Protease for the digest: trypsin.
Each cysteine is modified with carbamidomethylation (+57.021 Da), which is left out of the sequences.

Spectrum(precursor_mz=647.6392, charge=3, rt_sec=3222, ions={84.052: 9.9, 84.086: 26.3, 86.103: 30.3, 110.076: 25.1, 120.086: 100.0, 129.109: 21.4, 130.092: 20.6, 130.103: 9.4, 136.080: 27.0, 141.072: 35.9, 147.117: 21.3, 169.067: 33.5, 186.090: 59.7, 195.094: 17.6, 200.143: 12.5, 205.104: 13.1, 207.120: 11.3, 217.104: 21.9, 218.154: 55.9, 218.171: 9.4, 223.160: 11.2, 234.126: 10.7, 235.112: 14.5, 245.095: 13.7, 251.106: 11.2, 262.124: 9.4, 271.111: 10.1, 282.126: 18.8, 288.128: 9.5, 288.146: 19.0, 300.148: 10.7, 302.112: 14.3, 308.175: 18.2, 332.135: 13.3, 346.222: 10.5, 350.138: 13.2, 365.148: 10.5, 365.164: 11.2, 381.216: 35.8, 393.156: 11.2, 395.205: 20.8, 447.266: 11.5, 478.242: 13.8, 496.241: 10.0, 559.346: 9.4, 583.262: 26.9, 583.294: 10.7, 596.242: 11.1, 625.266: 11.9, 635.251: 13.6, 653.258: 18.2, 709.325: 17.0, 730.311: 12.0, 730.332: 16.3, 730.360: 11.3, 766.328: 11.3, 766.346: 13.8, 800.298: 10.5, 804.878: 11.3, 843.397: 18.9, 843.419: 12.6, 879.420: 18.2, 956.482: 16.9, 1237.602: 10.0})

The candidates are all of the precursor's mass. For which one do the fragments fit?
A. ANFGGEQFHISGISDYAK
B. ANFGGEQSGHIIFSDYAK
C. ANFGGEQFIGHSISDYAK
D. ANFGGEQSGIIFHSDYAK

B - ANFGGEQSGHIIFSDYAK. Per candidate, the matched b and y ions number 8 for A, 11 for B, 8 for C and 8 for D.

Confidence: 99%
Assignments:
ion	m/z
y1	147.117
b2-NH3	169.067
b2	186.090
y2	218.154
int. FSD	350.138
y3	381.216
int. SGHI	395.205
y4-H2O	478.242
y4	496.241
y5	583.262
y6	730.332
y15++	804.878
y7	843.419
y8	956.482
y11	1237.602